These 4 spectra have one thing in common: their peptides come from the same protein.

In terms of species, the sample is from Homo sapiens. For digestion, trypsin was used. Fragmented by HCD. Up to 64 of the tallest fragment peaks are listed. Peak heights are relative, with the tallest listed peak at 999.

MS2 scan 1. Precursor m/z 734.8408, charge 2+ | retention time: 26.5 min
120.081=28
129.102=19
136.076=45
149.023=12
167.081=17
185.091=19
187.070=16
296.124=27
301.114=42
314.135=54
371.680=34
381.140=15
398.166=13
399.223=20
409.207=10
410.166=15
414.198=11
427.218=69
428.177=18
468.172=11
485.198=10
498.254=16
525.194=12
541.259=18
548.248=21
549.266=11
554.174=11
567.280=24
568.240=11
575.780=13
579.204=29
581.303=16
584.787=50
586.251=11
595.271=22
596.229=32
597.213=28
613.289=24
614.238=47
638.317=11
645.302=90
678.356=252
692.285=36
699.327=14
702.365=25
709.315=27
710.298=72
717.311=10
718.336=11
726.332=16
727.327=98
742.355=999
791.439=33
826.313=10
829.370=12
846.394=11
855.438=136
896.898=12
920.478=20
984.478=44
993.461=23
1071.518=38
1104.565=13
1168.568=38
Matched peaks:
548.248,y4
645.302,y5 +P
742.355,y6 +P
371.680,y6²⁺
855.438,y7 +L
984.478,y8 +E
1071.518,y9 +S
1168.568,y10 +P
584.787,y10²⁺
699.327,y12²⁺ +DN
187.070,b2 +AD
301.114,b3 +N
398.166,b4 +P
485.198,b5 +S
614.238,b6 +E
727.327,b7 +L
581.303,y5-CH4SO
678.356,y6-CH4SO
791.439,y7-CH4SO
920.478,y8-CH4SO
1104.565,y10-CH4SO
575.780,y10-H2O²⁺
381.140,b4-NH3
468.172,b5-NH3
596.229,b6-H2O
597.213,b6-NH3
709.315,b7-H2O
710.298,b7-NH3
726.332,precursor-NH3²⁺
167.081,int(PS-H2O)
185.091,int(PS)
296.124,int(PSE-H2O)
314.135,int(PSE)
427.218,int(PSEL)
428.177,int(NPSE)
568.240,int(PPPM[Oxidation]E)
Interpretation: ADNPSELPPPM[Oxidation]ER
Estimated probability: 98%

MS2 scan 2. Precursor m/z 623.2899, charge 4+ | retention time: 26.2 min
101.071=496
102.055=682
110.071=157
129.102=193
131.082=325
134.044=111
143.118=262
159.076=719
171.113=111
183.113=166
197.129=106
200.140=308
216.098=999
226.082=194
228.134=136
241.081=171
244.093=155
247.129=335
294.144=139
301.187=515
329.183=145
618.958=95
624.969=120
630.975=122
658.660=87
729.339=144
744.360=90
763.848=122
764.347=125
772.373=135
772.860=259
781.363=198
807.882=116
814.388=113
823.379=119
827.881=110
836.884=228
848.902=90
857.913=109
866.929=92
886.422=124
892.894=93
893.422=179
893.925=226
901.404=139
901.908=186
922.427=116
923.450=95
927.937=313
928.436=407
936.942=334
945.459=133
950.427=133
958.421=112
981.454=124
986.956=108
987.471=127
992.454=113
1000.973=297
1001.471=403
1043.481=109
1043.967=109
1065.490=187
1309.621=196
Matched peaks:
134.044,y1 +D
247.129,y2 +L
159.076,b2 +TG
216.098,b3 +G
329.183,b4 +I
744.360,b8
1309.621,b13
772.373,b15²⁺ +PH
807.882,b16²⁺ +A
893.422,b19²⁺ +GGG
936.942,b20²⁺ +S
624.969,b20³⁺
1000.973,b21²⁺ +Q
1065.490,b22²⁺ +E
986.956,y19-NH3²⁺
1043.967,y20-H2O²⁺
827.881,b17-NH3²⁺
927.937,b20-H2O²⁺
928.436,b20-NH3²⁺
992.454,b21-NH3²⁺
131.082,a2
301.187,a4
143.118,int(GI-CO)
171.113,int(GI)
200.140,int(NL-CO)
226.082,int(EN-H2O)
228.134,int(NL)
244.093,int(EN)
101.071,immonium Q
102.055,immonium E
110.071,immonium H
893.925,b19²⁺ M+1
1001.471,b21²⁺ M+1
Interpretation: TGGIGDSRPPSFHPHAGGGSQENLD
Estimated probability: 99%

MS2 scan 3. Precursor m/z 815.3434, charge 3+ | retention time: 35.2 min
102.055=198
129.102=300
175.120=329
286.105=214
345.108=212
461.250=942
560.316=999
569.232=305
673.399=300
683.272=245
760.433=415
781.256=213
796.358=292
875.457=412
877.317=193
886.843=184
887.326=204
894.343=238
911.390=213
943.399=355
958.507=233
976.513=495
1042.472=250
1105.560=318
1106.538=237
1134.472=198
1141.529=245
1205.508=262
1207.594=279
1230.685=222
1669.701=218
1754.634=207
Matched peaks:
175.120,y1 +R
461.250,y4 +SAQ
560.316,y5 +V
673.399,y6 +L
760.433,y7 +S
875.457,y8 +D
976.513,y9 +T
1105.560,y10 +E
781.256,b8
894.343,b9 +L
958.507,y9-H2O
569.232,b7-H3PO4
683.272,b8-H3PO4
796.358,b9-H3PO4
877.317,b9-NH3
911.390,b10-H3PO4
1754.634,b17-NH3
345.108,int(DND)
102.055,immonium E
Interpretation: AGGGS[Phospho]QENLDNDTETDSLVSAQR
Estimated probability: 99%

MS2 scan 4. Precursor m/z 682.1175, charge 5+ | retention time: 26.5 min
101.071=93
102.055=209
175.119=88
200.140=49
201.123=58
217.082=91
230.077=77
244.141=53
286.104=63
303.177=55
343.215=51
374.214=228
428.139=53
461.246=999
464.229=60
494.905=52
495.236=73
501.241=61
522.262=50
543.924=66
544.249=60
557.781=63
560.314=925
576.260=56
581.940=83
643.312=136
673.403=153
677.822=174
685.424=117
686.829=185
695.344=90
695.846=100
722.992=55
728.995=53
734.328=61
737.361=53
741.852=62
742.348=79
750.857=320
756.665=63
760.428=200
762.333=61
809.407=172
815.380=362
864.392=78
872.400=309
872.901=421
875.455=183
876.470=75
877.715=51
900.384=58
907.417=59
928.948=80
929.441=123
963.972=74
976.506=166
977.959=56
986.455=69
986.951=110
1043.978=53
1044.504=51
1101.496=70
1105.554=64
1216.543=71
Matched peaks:
175.119,y1 +R
303.177,y2 +Q
374.214,y3 +A
461.246,y4 +S
560.314,y5 +V
673.403,y6 +L
760.428,y7 +S
875.455,y8 +D
976.506,y9 +T
1105.554,y10 +E
244.141,b2 +SR
809.407,b7
522.262,b9²⁺ +PH
557.781,b10²⁺ +A
643.312,b13²⁺ +GGG
686.829,b14²⁺ +S
750.857,b15²⁺ +Q
815.380,b16²⁺ +E
543.924,b16³⁺
872.400,b17²⁺ +N
581.940,b17³⁺
928.948,b18²⁺ +L
986.455,b19²⁺ +D
734.328,b21³⁺ +ND
677.822,b14-H2O²⁺
741.852,b15-H2O²⁺
742.348,b15-NH3²⁺
201.123,int(SL)
217.082,int(DT)
230.077,int(DN)
101.071,immonium Q
102.055,immonium E
872.901,b17²⁺ M+1
986.951,b19²⁺ M+1
Interpretation: SRPPSFHPHAGGGSQENLDNDTETDSLVSAQR
Estimated probability: 99%

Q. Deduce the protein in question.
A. Segment polarity protein dishevelled homolog DVL-3 (DVL3, Q92997).

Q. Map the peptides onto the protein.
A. ADNPSELPPPMER (93-105), TGGIGDSRPPSFHPHAGGGSQENLD (106-130), SRPPSFHPHAGGGSQENLDNDTETDSLVSAQR (112-143), AGGGSQENLDNDTETDSLVSAQR (121-143).

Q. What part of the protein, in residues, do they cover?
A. 7% (51 of 716 residues).